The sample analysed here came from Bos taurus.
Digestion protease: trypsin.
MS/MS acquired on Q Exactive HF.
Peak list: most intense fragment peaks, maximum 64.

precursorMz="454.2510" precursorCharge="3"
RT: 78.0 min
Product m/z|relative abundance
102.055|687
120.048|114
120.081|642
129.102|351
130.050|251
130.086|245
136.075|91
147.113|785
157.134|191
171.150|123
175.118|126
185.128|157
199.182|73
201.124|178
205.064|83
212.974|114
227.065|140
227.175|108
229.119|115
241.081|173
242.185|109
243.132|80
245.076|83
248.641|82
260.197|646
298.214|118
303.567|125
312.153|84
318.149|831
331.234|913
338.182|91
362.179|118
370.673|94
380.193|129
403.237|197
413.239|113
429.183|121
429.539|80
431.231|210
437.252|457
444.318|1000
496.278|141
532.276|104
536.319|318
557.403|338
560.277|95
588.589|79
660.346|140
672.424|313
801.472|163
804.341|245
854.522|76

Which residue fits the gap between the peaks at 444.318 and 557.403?
Gap of 113.085 observed, consistent with residue mass 113.084 for leucine or isoleucine (L/I).

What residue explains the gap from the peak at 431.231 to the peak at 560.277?
Observed difference: 129.046. Matching residue: glutamate (E). Residue mass: 129.043.

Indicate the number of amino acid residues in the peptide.
12 amino acid residues.

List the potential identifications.
LGM(+15.99)LEEDLLALK
Assignment confidence: secure
Lower-ranked matches: n/a

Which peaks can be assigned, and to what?
147.113 is y_1 | 260.197 is y_2 | 331.234 is y_3 | 444.318 is y_4 | 557.403 is y_5 | 672.424 is y_6 | 801.472 is y_7 | 318.149 is b_3 | 431.231 is b_4 | 560.277 is b_5 | 804.341 is b_7 | 129.102 is y_1-H2O | 130.086 is y_1-NH3 | 242.185 is y_2-H2O | 496.278 is b_5-CH4SO | 403.237 is a_4 | 157.134 is LA-CO internal | 185.128 is LA internal | 199.182 is LL-CO internal | 201.124 is DL-CO internal | 205.064 is GM(+15.99) internal | 227.065 is ED-H2O internal | 227.175 is LL internal | 229.119 is DL internal | 245.076 is ED internal | 298.214 is LLA internal | 413.239 is DLLA internal | 102.055 is imm E

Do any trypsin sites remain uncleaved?
Missed cleavages: none.

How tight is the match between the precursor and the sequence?
Expected m/z 454.2513; deviation -0.6 ppm.

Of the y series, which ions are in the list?
y1, y2, y3, y4, y5, y6 and y7.

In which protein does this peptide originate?
3-hydroxyisobutyryl-CoA hydrolase, mitochondrial (HIBCH, Q2HJ73), residues 222 to 233.